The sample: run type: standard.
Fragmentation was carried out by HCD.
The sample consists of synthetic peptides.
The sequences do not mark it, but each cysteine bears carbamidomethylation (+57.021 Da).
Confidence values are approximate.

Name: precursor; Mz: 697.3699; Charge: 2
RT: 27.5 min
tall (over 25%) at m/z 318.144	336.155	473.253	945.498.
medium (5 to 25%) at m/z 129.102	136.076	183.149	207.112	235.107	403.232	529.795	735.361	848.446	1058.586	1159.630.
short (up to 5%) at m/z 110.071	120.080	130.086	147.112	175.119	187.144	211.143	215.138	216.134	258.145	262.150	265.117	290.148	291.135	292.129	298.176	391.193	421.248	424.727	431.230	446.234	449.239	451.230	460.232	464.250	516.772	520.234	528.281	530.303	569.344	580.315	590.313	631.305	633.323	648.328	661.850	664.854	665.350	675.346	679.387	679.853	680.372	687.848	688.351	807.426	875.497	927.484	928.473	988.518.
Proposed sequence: AYTLPISKEESR
Conf.: 0.99
Calculated monoisotopic mass: 1392.7249 Da | Explained intensity: 83% | Bonds covered: 11 of 11 | Neutral mass: 1392.725 Da | Order taken from the database: none
Peaks accounted for:
175.119	y1+
262.150	y2+
391.193	y3+
520.234	y4+
648.328	y5+
735.361	y6+
848.446	y7+
424.727	y7++
945.498	y8+
473.253	y8++
1058.586	y9+
529.795	y9++
1159.630	y10+
580.315	y10++
661.850	y11++
235.107	b2+
336.155	b3+
449.239	b4+
631.305	y5-NH3+
927.484	y8-H2O+
928.473	y8-NH3+
464.250	y8-H2O++
318.144	b3-H2O+
431.230	b4-H2O+
528.281	b5-H2O+
207.112	a2+
183.149	internal LP-CO
187.144	internal TL-CO
211.143	internal LP
215.138	internal TL
216.134	internal SK
258.145	internal KE
265.117	internal YT
298.176	internal PIS
136.076	imm Y